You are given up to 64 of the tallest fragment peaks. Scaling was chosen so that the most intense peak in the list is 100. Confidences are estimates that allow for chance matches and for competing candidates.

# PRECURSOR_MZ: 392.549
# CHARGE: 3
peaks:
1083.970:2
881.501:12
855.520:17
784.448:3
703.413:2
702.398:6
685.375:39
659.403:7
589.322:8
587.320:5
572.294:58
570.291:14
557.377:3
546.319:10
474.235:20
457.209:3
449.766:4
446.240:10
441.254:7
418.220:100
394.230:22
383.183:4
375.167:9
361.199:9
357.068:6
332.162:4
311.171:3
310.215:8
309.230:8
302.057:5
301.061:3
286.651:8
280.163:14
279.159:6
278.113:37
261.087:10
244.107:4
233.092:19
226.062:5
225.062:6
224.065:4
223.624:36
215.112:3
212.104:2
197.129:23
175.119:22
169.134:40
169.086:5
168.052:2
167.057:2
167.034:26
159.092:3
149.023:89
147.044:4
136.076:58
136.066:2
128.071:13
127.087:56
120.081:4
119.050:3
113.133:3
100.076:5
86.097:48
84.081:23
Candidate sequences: {"YNPVLK(carb)GWR": 0.90}
Modifications: carbamylation on K6 | Calculated monoisotopic mass: 1174.6247 Da | Protein: Glucans biosynthesis protein G (opgG, Q9HUA5) | Residues: 477-485 | Precursor neutral mass: 1174.625 Da
Peak identities: L/I immonium = 86.097, Y immonium = 136.076, W immonium = 159.092, int. PV-CO = 169.134, y1 = 175.119, int. PV = 197.129, int. NP = 212.104, int. GW = 244.107, b2-NH3 = 261.087, b2 = 278.113, y4-NH3++ = 286.651, int. PVL = 310.215, int. NPV = 311.171, y2 = 361.199, b3 = 375.167, y3 = 418.220, y7-NH3++ = 441.254, a4 = 446.240, y7++ = 449.766, b4-NH3 = 457.209, b4 = 474.235, b5-NH3 = 570.291, y4-NH3 = 572.294, b5 = 587.320, y4 = 589.322, y5-NH3 = 685.375, y5 = 702.398, y6-NH3 = 784.448, y7-NH3 = 881.501

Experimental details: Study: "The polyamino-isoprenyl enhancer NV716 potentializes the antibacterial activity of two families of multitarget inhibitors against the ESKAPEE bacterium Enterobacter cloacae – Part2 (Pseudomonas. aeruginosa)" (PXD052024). The sample material stems from Pseudomonas aeruginosa BWHPSA046. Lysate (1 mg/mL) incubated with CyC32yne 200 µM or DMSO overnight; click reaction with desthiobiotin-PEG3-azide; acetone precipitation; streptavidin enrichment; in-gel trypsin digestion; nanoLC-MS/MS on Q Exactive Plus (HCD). Recorded for this sample: strain: PAO1; material: total cell lysate; extract: streptavidin enrichment of desthiobiotin-clicked proteins. Cleaved with trypsin. Measurements were performed with Q Exactive Plus as the instrument. The software merged each recognised isotope cluster into one peak at charge 1.